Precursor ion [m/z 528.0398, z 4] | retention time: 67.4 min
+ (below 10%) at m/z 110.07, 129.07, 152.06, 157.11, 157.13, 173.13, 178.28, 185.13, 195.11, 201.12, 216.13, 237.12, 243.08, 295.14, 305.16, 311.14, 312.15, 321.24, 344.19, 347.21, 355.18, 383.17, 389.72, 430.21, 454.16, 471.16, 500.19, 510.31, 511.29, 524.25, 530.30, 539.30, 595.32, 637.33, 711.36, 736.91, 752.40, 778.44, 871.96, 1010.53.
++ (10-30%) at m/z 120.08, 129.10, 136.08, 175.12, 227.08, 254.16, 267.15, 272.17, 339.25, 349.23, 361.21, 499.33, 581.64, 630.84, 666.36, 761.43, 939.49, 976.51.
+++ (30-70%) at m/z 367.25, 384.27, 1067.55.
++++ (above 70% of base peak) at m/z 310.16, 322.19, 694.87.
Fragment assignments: imm(F) = 120.08, internal-GA = 129.07, y1-H2O = 157.11, internal-LS-CO = 173.13, y1 = 175.12, internal-LS = 201.12, b2 = 254.16, y2-NH3 = 305.16, y2 = 322.19, a3 = 339.25, b3-H2O = 349.23, b4++ = 361.21, b3 = 367.25, b5++ = 389.72, y4 = 524.25, y14+++ = 581.64, y10++ = 595.32, y11++ = 630.84, y5 = 637.33, y12++ = 666.36, y13++ = 694.87, b12++ = 736.91, b5 = 778.44, y14++ = 871.96, y8 = 976.51
Shortlist:
1. RPIK[+226.0776]GAAGRPLELSDFR, fairly high
Modifications: biotinylation on K4
Molecular formula: C93H153N29O25S
Monoisotopic mass: 2108.1313 Da
Precursor mass error: -0.6 ppm
Intensity explained: 53%
Residues the ladder does not order: R1-P2, G8-R9, P10-E12, S14-D15

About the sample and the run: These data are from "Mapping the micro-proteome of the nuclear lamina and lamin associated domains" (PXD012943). The sample comes from Mus musculus. Cleaved with trypsin. Which instrument and fragmentation? LTQ Orbitrap and HCD.